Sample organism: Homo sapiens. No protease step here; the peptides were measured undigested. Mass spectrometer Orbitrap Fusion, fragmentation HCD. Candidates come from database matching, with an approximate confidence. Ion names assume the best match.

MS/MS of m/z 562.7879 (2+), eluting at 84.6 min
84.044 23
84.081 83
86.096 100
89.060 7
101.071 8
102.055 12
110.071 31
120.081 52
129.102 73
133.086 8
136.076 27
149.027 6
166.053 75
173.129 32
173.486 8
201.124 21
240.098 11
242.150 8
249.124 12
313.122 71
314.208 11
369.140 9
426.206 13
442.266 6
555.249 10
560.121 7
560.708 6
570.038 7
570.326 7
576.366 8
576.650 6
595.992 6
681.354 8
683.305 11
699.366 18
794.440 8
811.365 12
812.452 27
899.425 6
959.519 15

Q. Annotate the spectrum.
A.
166.053 → y1
313.122 → y2
426.206 → y3
555.249 → y4
683.305 → y5
811.365 → y6
201.124 → b2
314.208 → b3
442.266 → b4
570.326 → b5
699.366 → b6
812.452 → b7
959.519 → b8
249.124 → y2-CH4SO
681.354 → b6-H2O
794.440 → b7-H2O
173.129 → a2
242.150 → int IQ
84.044 → E-H2O immonium
86.096 → L/I immonium
101.071 → Q immonium
102.055 → E immonium
120.081 → F immonium

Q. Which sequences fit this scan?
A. SLIQQEIFM[Oxidation]
Match confidence: very strong, 99%

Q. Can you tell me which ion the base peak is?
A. m/z 86.096 is due to L/I immonium, that is, the immonium ion of leucine or isoleucine.